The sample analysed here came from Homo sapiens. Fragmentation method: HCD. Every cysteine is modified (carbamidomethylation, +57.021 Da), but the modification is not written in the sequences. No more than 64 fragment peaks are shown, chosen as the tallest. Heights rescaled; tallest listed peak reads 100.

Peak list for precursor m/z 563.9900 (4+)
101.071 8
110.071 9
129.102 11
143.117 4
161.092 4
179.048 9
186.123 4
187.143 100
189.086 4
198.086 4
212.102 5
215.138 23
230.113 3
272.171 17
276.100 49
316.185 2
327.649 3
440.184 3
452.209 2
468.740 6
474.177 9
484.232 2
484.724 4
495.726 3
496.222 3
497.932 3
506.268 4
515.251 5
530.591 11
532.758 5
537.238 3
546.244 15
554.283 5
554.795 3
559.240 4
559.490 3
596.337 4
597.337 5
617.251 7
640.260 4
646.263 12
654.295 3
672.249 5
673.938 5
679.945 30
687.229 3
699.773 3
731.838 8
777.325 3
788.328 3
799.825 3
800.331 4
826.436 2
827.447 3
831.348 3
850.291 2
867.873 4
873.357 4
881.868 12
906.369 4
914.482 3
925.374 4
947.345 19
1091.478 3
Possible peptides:
#1 TLTSGGHAEHEGKPYCNHPC selected as M+1 | 90%
Elemental formula: C93H138N30O32S2
Intensity explained: 60%
Backbone bonds with an ion: 9 of 19
Protein match: Cysteine-rich protein 1 (CRIP1, P50238)
Residues: 37-56
Organism: Homo sapiens
Identified fragments: y1 at 179.048 | y2 at 276.100 | y5 at 687.229 | y6 at 850.291 | y7 at 947.345 | y7²⁺ at 474.177 | y13²⁺ at 799.825 | y16²⁺ at 925.374 | y16³⁺ at 617.251 | y17³⁺ at 646.263 | y18³⁺ at 679.945 | b2 at 215.138 | b3 at 316.185 | a2 at 187.143 | p-H2O⁴⁺ at 559.240 | p-NH3⁴⁺ at 559.490 | int. TS-CO at 161.092 | int. GK at 186.123 | int. TS at 189.086 | int. PYCNH at 672.249 | immonium H at 110.071 | y13²⁺ M+1 at 800.331